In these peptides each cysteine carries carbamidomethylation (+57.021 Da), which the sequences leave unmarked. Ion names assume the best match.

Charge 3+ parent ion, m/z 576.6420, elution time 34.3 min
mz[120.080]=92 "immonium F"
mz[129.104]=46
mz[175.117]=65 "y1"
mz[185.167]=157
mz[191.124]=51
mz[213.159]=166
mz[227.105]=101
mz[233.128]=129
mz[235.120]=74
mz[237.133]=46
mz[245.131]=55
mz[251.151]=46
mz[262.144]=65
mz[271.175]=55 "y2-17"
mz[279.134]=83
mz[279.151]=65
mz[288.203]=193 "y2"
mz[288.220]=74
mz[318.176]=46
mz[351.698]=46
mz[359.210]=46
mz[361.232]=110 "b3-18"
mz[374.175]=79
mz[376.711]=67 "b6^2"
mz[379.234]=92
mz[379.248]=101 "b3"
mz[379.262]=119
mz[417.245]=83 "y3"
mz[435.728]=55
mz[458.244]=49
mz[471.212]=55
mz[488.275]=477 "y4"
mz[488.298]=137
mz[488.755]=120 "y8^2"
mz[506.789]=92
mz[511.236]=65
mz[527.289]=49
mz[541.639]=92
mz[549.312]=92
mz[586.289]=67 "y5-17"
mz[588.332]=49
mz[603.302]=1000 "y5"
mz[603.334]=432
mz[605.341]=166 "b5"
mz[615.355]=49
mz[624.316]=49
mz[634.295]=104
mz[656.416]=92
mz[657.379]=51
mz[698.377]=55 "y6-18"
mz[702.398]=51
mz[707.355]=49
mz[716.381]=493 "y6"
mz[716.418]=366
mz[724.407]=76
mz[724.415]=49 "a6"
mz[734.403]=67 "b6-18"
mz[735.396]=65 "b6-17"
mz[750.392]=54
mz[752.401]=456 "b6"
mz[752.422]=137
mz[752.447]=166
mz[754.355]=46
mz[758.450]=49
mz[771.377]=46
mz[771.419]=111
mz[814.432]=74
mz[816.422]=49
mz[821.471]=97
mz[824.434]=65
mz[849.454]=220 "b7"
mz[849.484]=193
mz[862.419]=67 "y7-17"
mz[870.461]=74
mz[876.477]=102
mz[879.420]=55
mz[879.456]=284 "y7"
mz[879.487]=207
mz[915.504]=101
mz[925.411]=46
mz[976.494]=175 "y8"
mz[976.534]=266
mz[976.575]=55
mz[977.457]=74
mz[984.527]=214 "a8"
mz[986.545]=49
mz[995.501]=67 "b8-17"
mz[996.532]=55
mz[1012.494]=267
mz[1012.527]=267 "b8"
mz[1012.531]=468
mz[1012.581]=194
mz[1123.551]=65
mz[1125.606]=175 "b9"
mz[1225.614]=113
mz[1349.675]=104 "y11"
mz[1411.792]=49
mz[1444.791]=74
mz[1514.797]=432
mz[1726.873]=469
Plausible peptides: {"KLHPEFPYIDAEIR": "99%"}
Modifications: none | Chemical formula: C81H122N20O22 | Calculated monoisotopic mass: 1726.9043 Da | Precursor error: -0.0 ppm | Share of listed intensity explained: 40% | Cleavages seen: 10 of 13 | Neutral mass: 1726.904 Da

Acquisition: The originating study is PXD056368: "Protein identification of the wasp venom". Venom sacs from female wasps homogenised in ammonium bicarbonate, acetone-precipitated, reduced and alkylated, separated by SDS-PAGE, in-gel trypsin digestion; nanoLC (Eksigent ultra2D) on a TripleTOF 5600 with Nanospray III source. Experimental condition: organism: Vespa mandarinia; material: venom sac (female wasp); extract: acetone-precipitated protein, SDS-PAGE in-gel tryptic digest. Digestion was done with trypsin. The instrument was TripleTOF 5600+.